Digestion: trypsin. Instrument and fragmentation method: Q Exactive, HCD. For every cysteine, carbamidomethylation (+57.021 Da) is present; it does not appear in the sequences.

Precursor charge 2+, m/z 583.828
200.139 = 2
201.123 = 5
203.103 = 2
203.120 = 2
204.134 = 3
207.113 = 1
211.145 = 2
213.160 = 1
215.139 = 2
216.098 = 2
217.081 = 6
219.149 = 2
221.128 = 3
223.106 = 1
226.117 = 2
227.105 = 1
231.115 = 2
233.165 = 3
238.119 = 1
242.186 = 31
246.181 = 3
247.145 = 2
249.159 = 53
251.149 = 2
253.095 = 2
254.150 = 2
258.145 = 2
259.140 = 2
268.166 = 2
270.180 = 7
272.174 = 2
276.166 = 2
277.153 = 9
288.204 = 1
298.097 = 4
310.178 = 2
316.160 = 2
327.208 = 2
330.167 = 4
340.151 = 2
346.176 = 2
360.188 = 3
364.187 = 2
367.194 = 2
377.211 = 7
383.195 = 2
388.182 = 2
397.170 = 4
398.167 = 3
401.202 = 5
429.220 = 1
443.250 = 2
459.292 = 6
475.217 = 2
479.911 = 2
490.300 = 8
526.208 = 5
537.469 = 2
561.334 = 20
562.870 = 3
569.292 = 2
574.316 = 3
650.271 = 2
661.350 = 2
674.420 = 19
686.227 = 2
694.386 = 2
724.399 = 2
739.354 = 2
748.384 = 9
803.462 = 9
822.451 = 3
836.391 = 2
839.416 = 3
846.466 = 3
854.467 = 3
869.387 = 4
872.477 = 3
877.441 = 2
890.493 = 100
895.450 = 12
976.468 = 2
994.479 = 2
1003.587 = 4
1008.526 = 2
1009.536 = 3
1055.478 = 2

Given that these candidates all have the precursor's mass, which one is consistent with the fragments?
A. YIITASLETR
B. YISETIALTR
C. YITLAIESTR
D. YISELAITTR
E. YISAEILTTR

D: YISELAITTR. Number of matched b and y ions: 4 for A, 7 for B, 4 for C, 10 for D and 8 for E.

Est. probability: 99%
Explained peaks:
201.123: IS internal
203.103: TT internal
215.139: IT internal
217.081: SE internal
249.159: a2
259.140: b2-H2O
276.166: y2
277.153: b2
330.167: ISE internal
346.176: b3-H2O
360.188: y3-NH3
364.187: b3
377.211: y3
401.202: SELA internal
443.250: ISEL internal
475.217: b4-H2O
490.300: y4
561.334: y5
674.420: y6
803.462: y7
872.477: y8-H2O
890.493: y8
1003.587: y9